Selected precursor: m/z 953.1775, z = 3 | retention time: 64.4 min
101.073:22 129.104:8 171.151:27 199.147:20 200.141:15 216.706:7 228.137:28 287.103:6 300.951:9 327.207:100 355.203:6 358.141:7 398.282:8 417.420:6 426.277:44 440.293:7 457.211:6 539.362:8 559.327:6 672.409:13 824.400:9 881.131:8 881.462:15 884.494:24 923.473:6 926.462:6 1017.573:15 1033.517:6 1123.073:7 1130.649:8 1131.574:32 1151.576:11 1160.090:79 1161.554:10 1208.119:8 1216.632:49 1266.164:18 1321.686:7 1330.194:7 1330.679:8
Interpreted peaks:
ion	m/z
Imm-Q	101.073
y1-18	129.104
a2	171.151
b2	199.147
internal VQ-28	200.141
internal VQ	228.137
b3	327.207
a4	398.282
b4	426.277
internal VQVI	440.293
internal DINN	457.211
b5	539.362
y5	559.327
y6	672.409
y8	884.494
y17^2+	926.462
y19^2+	1033.517
y21^2+	1131.574
y22-17^2+	1151.576
y22^2+	1160.090
y23-17^2+	1208.119
y23^2+	1216.632
y24^2+	1266.164
y25-17^2+	1321.686
y25^2+	1330.194
Putative peptide: VVQVIGPVVDVAFEAGQQVPDINNALK, carrying a calcium ion in place of two protons (+37.947 Da) at an undetermined site [40%]; else something unlisted [60%]
Precursor neutral mass: 2856.511 Da

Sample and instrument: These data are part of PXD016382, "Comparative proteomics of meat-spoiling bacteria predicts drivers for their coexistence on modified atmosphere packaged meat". Sample conditions: material: bacterial cells; medium: meat simulation medium; time: exponential growth phase. The proteins underwent trypsin digestion. The mass spectrometer used was Q Exactive HF-X, with HCD as the fragmentation method.